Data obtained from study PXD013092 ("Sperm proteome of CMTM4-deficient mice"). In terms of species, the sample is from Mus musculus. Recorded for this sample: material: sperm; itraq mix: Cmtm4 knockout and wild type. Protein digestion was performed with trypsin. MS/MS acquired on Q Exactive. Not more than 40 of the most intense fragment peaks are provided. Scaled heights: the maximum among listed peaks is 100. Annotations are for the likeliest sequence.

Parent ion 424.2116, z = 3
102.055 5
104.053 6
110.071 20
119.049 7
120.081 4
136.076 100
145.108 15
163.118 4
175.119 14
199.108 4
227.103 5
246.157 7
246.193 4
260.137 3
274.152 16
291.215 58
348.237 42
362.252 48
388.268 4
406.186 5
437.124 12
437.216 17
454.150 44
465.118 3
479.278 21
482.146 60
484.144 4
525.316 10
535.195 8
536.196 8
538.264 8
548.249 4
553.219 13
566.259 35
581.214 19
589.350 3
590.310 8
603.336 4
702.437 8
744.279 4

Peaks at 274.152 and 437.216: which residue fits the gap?
Subtraction gives 163.064, which matches the residue mass of tyrosine (Y) (163.063).

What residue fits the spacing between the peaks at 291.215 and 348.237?
The residue mass of glycine (G) is 57.021, which matches the gap of 57.022.

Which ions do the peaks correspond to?
- 291.22: y1
- 348.24: y2
- 479.28: y3
- 274.15: b1
- 437.22: b2
- 566.26: b3
- 590.31: y4-H2O
- 548.25: b3-H2O
- 246.16: a1
- 538.26: a3
- 199.11: EP-CO internal
- 227.10: EP internal
- 102.06: imm E
- 104.05: imm M
- 136.08: imm Y
- 145.11: intact tag

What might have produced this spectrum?
(itraq4)-EYEPEMGK(itraq4) (very strong, 99%)

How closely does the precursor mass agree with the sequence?
m/z (calc) = 424.2124; error = -2.0 ppm.

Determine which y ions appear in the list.
y1, y2 and y3.

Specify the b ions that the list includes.
b1, b2 and b3.